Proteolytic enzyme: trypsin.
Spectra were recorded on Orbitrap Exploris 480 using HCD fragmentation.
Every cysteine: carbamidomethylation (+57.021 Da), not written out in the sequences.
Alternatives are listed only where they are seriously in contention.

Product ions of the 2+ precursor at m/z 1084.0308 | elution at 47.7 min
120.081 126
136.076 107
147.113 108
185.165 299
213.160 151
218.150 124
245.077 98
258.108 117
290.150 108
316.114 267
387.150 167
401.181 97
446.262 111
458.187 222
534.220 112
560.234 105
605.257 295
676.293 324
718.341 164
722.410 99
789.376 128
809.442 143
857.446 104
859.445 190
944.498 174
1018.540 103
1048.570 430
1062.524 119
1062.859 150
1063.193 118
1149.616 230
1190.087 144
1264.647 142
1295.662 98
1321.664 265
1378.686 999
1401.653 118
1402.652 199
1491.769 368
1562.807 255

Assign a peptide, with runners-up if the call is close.
AADEAFALGGDTPAASYLDIAK (high)

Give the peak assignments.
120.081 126 immonium F
136.076 107 immonium Y
147.113 108 y1
185.165 299 ?
213.160 151 ?
218.150 124 y2
245.077 98 internal DE
258.108 117 b3
290.150 108 internal AFA
316.114 267 internal ADE
387.150 167 b4
401.181 97 ?
446.262 111 y4
458.187 222 b5
534.220 112 ?
560.234 105 ?
605.257 295 b6
676.293 324 b7
718.341 164 ?
722.410 99 y6
789.376 128 b8
809.442 143 y7
857.446 104 ?
859.445 190 ?
944.498 174 ?
1018.540 103 ?
1048.570 430 y10
1062.524 119 ?
1062.859 150 ?
1063.193 118 ?
1149.616 230 y11
1190.087 144 ?
1264.647 142 y12
1295.662 98 ?
1321.664 265 y13
1378.686 999 y14
1401.653 118 ?
1402.652 199 ?
1491.769 368 y15
1562.807 255 y16

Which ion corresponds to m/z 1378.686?
That's y14 at m/z 1378.686, in other words the last 14 residues (GGDTPAASYLDIAK), charge 1+.

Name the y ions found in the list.
y1, y2, y4, y6, y7, y10, y11, y12, y13, y14, y15 and y16.

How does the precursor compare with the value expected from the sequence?
Compared with the calculated m/z (1084.0313), the error amounts to -0.5 ppm.